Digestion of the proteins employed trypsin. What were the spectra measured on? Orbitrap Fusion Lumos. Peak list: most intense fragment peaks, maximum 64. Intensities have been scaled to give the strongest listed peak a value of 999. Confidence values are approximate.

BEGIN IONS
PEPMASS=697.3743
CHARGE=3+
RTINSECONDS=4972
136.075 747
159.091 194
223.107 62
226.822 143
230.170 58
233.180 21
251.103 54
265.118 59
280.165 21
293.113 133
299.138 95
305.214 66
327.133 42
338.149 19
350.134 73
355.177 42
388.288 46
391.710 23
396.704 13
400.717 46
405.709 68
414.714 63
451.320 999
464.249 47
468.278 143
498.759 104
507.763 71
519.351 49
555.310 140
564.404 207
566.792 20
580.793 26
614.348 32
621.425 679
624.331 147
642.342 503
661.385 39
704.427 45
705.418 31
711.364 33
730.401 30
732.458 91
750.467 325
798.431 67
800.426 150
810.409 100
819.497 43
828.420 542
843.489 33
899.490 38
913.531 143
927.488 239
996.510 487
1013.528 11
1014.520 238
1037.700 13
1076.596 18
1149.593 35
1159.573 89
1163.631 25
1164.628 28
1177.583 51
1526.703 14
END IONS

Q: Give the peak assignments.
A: 451.320 = y1, 564.404 = y2, 621.425 = y3, 750.467 = y4, 913.531 = y5, 1076.596 = y6, 1163.631 = y7, 468.278 = b1, 555.310 = b2, 642.342 = b3, 828.420 = b4, 927.488 = b5, 1014.520 = b6, 1177.583 = b7, 1526.703 = b10, 732.458 = y4-18, 624.331 = b3-18, 810.409 = b4-18, 996.510 = b6-18, 1159.573 = b7-18, 614.348 = a3, 800.426 = a4, 899.490 = a5, 1149.593 = a7, 223.107 = int. SY-28, 251.103 = int. SY, 265.118 = int. YE-28, 293.113 = int. YE, 299.138 = int. YY-28, 327.133 = int. YY, 350.134 = int. YEG, 136.075 = imm(Y), 159.091 = imm(W), 305.214 = cleaved tag, 1164.628 = y7 M+1

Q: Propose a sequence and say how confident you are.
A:
1) (+304.21)-YSSWVSYYEGIK(+304.21): 0.99

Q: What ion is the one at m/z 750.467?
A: The peak at m/z 750.467 is the ion y4, which here means the last 4 residues (EGIK), charge 1+.